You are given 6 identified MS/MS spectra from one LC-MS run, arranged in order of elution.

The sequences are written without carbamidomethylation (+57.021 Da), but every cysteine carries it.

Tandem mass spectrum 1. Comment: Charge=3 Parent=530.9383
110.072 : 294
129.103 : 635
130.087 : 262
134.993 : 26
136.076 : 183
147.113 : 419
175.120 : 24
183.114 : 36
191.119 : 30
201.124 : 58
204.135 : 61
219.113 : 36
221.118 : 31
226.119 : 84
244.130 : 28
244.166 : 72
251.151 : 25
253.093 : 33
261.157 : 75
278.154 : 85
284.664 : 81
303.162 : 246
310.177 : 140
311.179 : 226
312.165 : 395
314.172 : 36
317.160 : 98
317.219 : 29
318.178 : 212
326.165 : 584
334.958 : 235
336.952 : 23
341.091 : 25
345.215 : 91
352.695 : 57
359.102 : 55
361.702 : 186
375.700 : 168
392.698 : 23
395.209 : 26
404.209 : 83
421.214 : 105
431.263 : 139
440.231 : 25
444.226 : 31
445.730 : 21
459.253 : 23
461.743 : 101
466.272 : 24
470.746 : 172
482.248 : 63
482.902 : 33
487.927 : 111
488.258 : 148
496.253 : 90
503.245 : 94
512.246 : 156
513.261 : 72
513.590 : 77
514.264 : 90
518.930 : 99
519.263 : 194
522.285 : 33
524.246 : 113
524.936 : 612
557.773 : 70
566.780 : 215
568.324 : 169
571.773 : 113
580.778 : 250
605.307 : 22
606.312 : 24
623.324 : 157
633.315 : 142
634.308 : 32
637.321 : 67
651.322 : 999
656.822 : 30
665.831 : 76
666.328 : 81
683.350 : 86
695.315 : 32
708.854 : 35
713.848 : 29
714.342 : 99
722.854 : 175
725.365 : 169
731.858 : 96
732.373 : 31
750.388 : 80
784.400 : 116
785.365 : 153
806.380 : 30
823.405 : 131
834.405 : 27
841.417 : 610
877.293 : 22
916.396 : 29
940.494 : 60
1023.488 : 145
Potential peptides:
  EVREHVGTDHLGNK: 99%
Fragment matches: 147.11: y1, 261.16: y2, 318.18: y3, 431.26: y4, 568.32: y5, 284.66: y5++, 683.35: y6, 784.40: y7, 392.70: y7++, 841.42: y8, 421.21: y8++, 940.49: y9, 470.75: y9++, 487.93: y13+++, 514.26: b4, 651.32: b5, 326.17: b5++, 750.39: b6, 375.70: b6++, 404.21: b7++, 1023.49: b9, 512.25: b9++, 580.78: b10++, 637.32: b11++, 665.83: b12++, 722.85: b13++, 129.10: y1-H2O, 130.09: y1-NH3, 244.13: y2-NH3, 666.33: y6-NH3, 823.41: y8-H2O, 461.74: y9-H2O++, 496.25: b4-H2O, 633.32: b5-H2O, 317.16: b5-H2O++, 732.37: b6-H2O, 395.21: b7-H2O++, 445.73: b8-H2O++, 503.25: b9-H2O++, 571.77: b10-H2O++, 656.82: b12-H2O++, 713.85: b13-H2O++, 714.34: b13-NH3++, 201.12: a2, 623.32: a5, 524.94: prec-H2O+++, 251.15: int. HL, 253.09: int. DH, 110.07: imm. H, 488.26: y13+++ isotope

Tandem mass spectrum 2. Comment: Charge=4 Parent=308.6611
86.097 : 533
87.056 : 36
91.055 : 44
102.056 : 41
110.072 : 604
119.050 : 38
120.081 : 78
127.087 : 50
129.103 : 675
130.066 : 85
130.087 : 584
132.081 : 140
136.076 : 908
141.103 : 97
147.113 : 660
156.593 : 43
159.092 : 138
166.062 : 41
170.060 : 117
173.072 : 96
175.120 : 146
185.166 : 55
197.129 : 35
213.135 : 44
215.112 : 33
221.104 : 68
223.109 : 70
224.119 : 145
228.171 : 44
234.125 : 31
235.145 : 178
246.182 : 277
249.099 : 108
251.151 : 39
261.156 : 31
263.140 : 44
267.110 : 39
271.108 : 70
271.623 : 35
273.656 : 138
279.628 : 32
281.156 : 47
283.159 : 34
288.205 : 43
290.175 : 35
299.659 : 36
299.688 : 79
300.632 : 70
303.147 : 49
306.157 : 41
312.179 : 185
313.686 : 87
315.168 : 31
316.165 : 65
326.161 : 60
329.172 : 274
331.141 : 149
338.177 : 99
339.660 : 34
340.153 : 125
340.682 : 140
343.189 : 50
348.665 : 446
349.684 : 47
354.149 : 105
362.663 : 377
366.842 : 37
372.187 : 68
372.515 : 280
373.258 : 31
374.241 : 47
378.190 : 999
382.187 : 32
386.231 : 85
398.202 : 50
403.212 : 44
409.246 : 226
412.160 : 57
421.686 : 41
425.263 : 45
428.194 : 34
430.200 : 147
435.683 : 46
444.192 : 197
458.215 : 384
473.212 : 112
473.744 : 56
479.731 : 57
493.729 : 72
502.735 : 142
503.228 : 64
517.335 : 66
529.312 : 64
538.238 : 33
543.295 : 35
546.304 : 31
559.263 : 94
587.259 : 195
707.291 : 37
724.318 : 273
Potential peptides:
  VWRDEHYVK: 99%
Fragment matches: 147.11: y1, 246.18: y2, 409.25: y3, 546.30: y4, 273.66: y4++, 338.18: y5++, 473.74: y7++, 316.17: y7+++, 378.19: y8+++, 493.73: b7++, 129.10: y1-H2O, 130.09: y1-NH3, 228.17: y2-H2O, 329.17: y5-H2O++, 458.22: int. WRD, 538.24: int. RDEH, 587.26: int. WRDE, 102.06: imm. E, 110.07: imm. H, 136.08: imm. Y, 159.09: imm. W

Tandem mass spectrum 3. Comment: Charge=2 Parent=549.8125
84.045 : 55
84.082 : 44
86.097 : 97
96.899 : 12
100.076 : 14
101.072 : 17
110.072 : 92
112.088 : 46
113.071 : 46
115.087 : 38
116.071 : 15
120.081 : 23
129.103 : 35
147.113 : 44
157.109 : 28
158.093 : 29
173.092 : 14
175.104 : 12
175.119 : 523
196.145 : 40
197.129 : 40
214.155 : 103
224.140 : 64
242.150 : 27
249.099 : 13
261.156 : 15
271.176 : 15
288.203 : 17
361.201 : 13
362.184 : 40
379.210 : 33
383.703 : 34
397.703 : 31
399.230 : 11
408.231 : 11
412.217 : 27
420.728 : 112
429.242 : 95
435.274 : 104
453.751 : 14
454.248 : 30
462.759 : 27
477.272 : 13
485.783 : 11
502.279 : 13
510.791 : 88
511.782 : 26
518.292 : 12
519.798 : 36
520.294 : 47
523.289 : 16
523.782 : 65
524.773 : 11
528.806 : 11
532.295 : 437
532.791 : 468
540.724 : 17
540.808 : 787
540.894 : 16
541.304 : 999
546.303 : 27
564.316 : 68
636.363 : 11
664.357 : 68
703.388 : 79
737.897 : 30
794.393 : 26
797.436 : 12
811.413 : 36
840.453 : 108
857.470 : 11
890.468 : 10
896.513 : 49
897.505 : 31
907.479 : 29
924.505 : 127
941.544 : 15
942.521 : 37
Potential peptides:
  QLHREFLR: 99%
Fragment matches: 175.12: y1, 288.20: y2, 435.27: y3, 564.32: y4, 857.47: y6, 429.24: y6++, 485.78: y7++, 242.15: b2, 379.21: b3, 664.36: b5, 811.41: b6, 924.51: b7, 462.76: b7++, 157.11: y1-H2O, 158.09: y1-NH3, 271.18: y2-NH3, 546.30: y4-H2O, 703.39: y5-NH3, 840.45: y6-NH3, 420.73: y6-NH3++, 477.27: y7-NH3++, 224.14: b2-H2O, 361.20: b3-H2O, 362.18: b3-NH3, 518.29: b4-NH3, 794.39: b6-NH3, 397.70: b6-NH3++, 907.48: b7-NH3, 453.75: b7-H2O++, 454.25: b7-NH3++, 101.07: a1, 214.16: a2, 636.36: a5, 896.51: a7, 540.81: prec-H2O++, 541.30: prec-NH3++, 84.05: imm. E-H2O, 86.10: imm. L/I, 110.07: imm. H, 112.09: imm. R-NH3, 120.08: imm. F

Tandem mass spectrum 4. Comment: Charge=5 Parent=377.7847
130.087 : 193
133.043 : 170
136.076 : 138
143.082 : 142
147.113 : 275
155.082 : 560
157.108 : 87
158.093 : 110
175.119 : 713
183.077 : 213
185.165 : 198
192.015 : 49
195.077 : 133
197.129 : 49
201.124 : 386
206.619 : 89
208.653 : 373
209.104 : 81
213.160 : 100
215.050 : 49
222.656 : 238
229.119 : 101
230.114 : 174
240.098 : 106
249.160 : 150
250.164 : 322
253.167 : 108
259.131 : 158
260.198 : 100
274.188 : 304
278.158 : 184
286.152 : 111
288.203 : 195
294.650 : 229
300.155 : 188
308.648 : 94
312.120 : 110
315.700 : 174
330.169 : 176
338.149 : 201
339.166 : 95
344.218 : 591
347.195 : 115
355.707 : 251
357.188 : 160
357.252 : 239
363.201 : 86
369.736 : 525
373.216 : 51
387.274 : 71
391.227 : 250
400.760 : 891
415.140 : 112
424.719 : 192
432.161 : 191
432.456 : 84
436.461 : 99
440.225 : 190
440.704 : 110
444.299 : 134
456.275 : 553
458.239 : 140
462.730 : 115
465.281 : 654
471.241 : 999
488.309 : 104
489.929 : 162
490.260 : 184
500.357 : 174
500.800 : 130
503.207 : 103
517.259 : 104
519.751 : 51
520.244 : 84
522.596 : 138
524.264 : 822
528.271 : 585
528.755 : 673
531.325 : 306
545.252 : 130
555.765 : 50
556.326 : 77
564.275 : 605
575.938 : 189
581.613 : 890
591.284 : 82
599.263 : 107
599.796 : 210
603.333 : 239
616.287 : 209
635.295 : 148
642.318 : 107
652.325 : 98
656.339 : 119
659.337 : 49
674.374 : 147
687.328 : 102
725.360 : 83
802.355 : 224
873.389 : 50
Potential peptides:
  AACDRLAADCAHELRR: 99%
Fragment matches: 175.12: y1, 222.66: y3++, 355.71: y5++, 391.23: y6++, 471.24: y7++, 528.76: y8++, 564.28: y9++, 599.80: y10++, 656.34: y11++, 489.93: y12+++, 528.27: y13+++, 581.61: y14+++, 143.08: b2, 687.33: b6, 157.11: y1-H2O, 158.09: y1-NH3, 556.33: y4-NH3, 347.20: y5-NH3++, 462.73: y7-NH3++, 519.75: y8-H2O++, 520.24: y8-NH3++, 555.77: y9-NH3++, 591.28: y10-NH3++, 338.15: int. AHE, 503.21: int. ACDR, 545.25: int. CDRL, 133.04: imm. C(cam), 490.26: y12+++ isotope

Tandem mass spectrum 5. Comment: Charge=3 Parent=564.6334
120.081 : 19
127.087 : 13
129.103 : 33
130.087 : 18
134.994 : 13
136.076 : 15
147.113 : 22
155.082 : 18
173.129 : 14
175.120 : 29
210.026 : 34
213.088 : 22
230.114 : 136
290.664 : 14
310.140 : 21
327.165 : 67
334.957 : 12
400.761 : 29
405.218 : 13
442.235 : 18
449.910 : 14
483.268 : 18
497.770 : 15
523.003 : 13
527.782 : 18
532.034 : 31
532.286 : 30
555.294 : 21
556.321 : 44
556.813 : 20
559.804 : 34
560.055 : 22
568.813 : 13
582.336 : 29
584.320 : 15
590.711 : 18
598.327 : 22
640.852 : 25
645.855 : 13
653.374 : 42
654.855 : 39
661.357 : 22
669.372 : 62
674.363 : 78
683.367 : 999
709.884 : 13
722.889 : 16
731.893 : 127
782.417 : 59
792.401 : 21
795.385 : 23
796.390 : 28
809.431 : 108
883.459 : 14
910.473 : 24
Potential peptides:
  ARVGPTAETPRTAGPPN: 99%
Fragment matches: 230.11: y2, 327.17: y3, 809.43: y8, 405.22: y8++, 910.47: y9, 582.34: b6, 653.37: b7, 782.42: b8, 883.46: b9, 442.24: b9++, 568.81: b11++, 654.86: b13++, 683.37: b14++, 731.89: b15++, 213.09: y2-NH3, 310.14: y3-NH3, 792.40: y8-NH3, 559.80: b11-H2O++, 645.86: b13-H2O++, 674.36: b14-H2O++, 722.89: b15-H2O++, 127.09: int. GP-CO, 155.08: int. GP, 483.27: int. PRTAG

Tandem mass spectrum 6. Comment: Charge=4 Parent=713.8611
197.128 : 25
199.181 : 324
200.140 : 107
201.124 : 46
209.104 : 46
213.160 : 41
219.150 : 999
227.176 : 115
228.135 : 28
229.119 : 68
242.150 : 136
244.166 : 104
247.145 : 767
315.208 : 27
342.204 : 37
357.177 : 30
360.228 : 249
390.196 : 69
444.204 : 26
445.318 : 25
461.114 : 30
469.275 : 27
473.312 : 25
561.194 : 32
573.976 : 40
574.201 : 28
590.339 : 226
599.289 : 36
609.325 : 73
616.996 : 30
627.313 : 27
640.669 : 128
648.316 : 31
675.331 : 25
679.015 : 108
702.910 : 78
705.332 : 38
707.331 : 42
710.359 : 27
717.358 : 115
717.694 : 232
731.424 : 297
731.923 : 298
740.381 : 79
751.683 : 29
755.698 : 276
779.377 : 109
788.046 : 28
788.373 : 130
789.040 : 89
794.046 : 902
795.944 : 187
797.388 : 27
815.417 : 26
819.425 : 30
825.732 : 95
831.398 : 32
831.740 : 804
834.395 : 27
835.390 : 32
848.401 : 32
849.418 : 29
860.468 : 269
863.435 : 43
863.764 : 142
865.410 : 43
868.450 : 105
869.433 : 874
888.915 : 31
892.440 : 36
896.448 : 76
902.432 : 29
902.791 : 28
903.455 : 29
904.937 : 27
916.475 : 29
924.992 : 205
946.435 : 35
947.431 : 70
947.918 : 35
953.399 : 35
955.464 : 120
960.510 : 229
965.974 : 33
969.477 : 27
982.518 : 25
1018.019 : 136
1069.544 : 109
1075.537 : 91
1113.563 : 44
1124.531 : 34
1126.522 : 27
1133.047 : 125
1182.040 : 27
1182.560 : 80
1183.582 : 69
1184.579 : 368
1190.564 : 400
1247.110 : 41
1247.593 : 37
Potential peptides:
  FVLLDDDDAEEEGPKPGLGGRRPGGAGK: 99%
Fragment matches: 590.34: y13++, 702.91: y15++, 731.42: y16++, 795.94: y17++, 860.47: y18++, 573.98: y18+++, 924.99: y19++, 617.00: y19+++, 960.51: y20++, 640.67: y20+++, 1018.02: y21++, 679.02: y21+++, 1075.54: y22++, 717.36: y22+++, 1133.05: y23++, 755.70: y23+++, 1190.56: y24++, 794.05: y24+++, 1247.11: y25++, 831.74: y25+++, 869.43: y26+++, 247.15: b2, 360.23: b3, 473.31: b4, 916.48: y19-NH3++, 1124.53: y23-NH3++, 1182.04: y24-NH3++, 219.15: a2, 445.32: a4, 199.18: int. LL-CO, 201.12: int. LD-CO, 213.16: int. VL, 227.18: int. LL, 228.14: int. GLG, 229.12: int. LD, 342.20: int. LLD, 461.11: int. DDDD, 717.69: y22+++ isotope, 731.92: y16++ isotope

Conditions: Organism(s): Mus musculus. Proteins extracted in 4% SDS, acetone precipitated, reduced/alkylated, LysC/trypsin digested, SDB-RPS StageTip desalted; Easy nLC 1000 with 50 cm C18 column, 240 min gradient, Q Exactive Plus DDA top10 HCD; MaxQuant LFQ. Experimental condition: material: primary hepatocytes; genotype: liver-specific Cluh knockout. Digestion: trypsin. Fragmentation by HCD.